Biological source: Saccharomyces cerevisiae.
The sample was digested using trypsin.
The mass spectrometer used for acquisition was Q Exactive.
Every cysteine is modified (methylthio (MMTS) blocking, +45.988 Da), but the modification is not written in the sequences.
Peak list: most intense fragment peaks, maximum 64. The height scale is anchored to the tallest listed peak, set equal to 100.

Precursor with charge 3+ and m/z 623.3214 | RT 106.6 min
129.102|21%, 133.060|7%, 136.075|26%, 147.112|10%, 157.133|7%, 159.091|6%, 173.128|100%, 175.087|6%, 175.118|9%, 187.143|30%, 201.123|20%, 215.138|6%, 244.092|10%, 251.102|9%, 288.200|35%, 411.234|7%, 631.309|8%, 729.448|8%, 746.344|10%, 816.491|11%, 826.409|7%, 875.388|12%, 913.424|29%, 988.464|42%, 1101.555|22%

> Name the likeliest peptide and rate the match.
SIQLTSHLLEDNNDLR
Probability correct: 99%
Other contenders: none

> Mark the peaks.
173.128: a2
175.118: y1
187.143: internal LT-CO
201.123: b2
215.138: internal LT
288.200: y2
631.309: y5
746.344: y6
875.388: y7
988.464: y8
1101.555: y9

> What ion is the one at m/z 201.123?
Identity of m/z 201.123: b2 - the first 2 residues (SI), charge 1+.

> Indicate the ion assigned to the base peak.
For m/z 173.128, the assignment is a2: the first 2 residues (SI), charge 1+, minus CO.

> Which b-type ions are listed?
b2.